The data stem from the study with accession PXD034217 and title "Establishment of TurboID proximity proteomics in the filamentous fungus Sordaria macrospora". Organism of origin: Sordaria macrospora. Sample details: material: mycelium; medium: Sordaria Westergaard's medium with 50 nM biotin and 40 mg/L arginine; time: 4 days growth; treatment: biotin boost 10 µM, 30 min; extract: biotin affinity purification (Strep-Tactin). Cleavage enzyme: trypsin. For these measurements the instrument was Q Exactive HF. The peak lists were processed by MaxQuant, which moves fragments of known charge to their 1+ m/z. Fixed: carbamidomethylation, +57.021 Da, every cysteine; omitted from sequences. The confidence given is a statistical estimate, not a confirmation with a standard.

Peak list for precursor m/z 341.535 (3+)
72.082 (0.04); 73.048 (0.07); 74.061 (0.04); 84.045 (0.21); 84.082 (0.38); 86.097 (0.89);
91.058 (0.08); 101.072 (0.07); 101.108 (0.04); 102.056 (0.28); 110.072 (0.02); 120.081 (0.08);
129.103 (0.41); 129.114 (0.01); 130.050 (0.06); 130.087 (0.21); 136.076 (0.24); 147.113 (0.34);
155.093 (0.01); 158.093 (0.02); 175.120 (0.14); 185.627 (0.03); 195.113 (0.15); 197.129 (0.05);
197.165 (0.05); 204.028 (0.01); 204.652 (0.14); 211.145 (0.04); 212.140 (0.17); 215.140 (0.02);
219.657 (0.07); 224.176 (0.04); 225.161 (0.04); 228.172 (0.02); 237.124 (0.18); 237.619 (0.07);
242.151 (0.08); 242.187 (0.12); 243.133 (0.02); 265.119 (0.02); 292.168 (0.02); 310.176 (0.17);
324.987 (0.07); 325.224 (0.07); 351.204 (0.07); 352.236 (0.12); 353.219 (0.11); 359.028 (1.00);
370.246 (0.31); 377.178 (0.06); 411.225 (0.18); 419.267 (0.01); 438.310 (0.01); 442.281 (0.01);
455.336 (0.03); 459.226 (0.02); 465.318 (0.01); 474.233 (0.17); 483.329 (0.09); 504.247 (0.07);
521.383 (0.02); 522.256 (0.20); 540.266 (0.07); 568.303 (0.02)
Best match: KLQIETYK
Confidence in the match: 99%
Other possibilities: none
Mods: none
Elemental formula: C47H79N11O14
Monoisotopic mass: 1021.5808 Da
Explained intensity: 63%
Backbone bonds with an ion: 6 of 7
Protein's organism: Sordaria macrospora
Measured neutral mass: 1021.583 Da
Assignments:
72.082 (0.04) n/a; 73.048 (0.07) n/a; 74.061 (0.04) y1^2; 84.045 (0.21) immonium E-18; 84.082 (0.38) immonium K-17; 86.097 (0.89) immonium L/I;
91.058 (0.08) n/a; 101.072 (0.07) immonium Q; 101.108 (0.04) a1; 102.056 (0.28) immonium E; 110.072 (0.02) n/a; 120.081 (0.08) n/a;
129.103 (0.41) y1-18; 129.114 (0.01) n/a; 130.050 (0.06) n/a; 130.087 (0.21) y1-17; 136.076 (0.24) immonium Y; 147.113 (0.34) y1;
155.093 (0.01) n/a; 158.093 (0.02) n/a; 175.120 (0.14) n/a; 185.627 (0.03) b3^2; 195.113 (0.15) n/a; 197.129 (0.05) n/a;
197.165 (0.05) n/a; 204.028 (0.01) n/a; 204.652 (0.14) n/a; 211.145 (0.04) n/a; 212.140 (0.17) n/a; 215.140 (0.02) int(IE-28);
219.657 (0.07) n/a; 224.176 (0.04) b2-18; 225.161 (0.04) b2-17; 228.172 (0.02) n/a; 237.124 (0.18) int(TY-28); 237.619 (0.07) n/a;
242.151 (0.08) int(LQ); 242.187 (0.12) b2; 243.133 (0.02) int(IE); 265.119 (0.02) int(TY); 292.168 (0.02) y2-18; 310.176 (0.17) y2;
324.987 (0.07) n/a; 325.224 (0.07) n/a; 351.204 (0.07) n/a; 352.236 (0.12) b3-18; 353.219 (0.11) b3-17; 359.028 (1.00) n/a;
370.246 (0.31) b3; 377.178 (0.06) n/a; 411.225 (0.18) y3; 419.267 (0.01) n/a; 438.310 (0.01) n/a; 442.281 (0.01) n/a;
455.336 (0.03) a4; 459.226 (0.02) n/a; 465.318 (0.01) b4-18; 474.233 (0.17) n/a; 483.329 (0.09) b4; 504.247 (0.07) n/a;
521.383 (0.02) n/a; 522.256 (0.20) y4-18; 540.266 (0.07) y4; 568.303 (0.02) n/a